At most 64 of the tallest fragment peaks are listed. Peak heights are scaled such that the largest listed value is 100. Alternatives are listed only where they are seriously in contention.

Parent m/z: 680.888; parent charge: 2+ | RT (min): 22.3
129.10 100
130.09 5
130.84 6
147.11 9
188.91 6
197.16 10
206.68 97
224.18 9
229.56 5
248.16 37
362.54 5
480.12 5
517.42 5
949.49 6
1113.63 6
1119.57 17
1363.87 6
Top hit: KLGLTEEQTITK
Assignment confidence: 0.90
Chemical formula: C59H105N15O21 | Explained intensity: 57% | Precursor neutral mass: 1359.761 Da
Matched peaks:
129.10 100 y1-H2O
130.09 5 y1-NH3
130.84 6 ?
147.11 9 y1
188.91 6 ?
197.16 10 ?
206.68 97 ?
224.18 9 b2-H2O
229.56 5 ?
248.16 37 y2
362.54 5 ?
480.12 5 ?
517.42 5 ?
949.49 6 y8
1113.63 6 b10
1119.57 17 y10
1363.87 6 ?

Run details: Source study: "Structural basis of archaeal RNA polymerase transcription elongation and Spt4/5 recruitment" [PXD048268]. The specimen is from Pyrococcus furiosus. Experimental condition: material: His-tag affinity eluate from cell lysate; genotype: His-tagged rpoD (RNA polymerase subunit D); treatment: pulldown bait: His-tagged RNA polymerase; time: 12 hours growth; medium: half-strength SME with yeast extract, peptone, pyruvate; setting: 95 °C, anaerobic. Enzymatic digestion was performed using trypsin. MS/MS acquired on Q Exactive HF.